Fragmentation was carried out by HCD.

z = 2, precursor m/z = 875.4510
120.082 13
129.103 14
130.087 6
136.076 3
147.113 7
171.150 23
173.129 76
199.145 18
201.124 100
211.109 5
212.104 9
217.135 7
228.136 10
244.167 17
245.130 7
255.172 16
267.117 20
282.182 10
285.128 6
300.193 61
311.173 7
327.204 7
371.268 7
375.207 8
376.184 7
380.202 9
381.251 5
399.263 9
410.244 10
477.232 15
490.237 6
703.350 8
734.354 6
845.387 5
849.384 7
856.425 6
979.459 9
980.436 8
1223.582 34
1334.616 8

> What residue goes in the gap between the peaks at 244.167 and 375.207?
Observed 131.040, residue mass 131.040, matched to methionine (M).

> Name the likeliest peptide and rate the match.
TVVVQPFFENVDMPK
Probability: 0.99
Other contenders: n/a

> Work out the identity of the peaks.
147.113 -> y1, 244.167 -> y2, 375.207 -> y3, 490.237 -> y4, 703.350 -> y6, 979.459 -> y8, 1223.582 -> y10, 201.124 -> b2, 300.193 -> b3, 399.263 -> b4, 129.103 -> y1-H2O, 130.087 -> y1-NH3, 1334.616 -> y11-NH3, 282.182 -> b3-H2O, 381.251 -> b4-H2O, 173.129 -> a2, 371.268 -> a4, 171.150 -> internal-VV-CO, 199.145 -> internal-VV, 217.135 -> internal-PF-CO, 228.136 -> internal-VQ, 245.130 -> internal-PF, 327.204 -> internal-VVQ, 734.354 -> internal-PFFENV, 120.082 -> imm(F)

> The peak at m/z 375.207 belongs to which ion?
It is y3 at m/z 375.207: the last 3 residues (MPK), charge 1+.

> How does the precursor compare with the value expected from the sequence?
Theory gives m/z 875.4476; the error is then +3.8 ppm.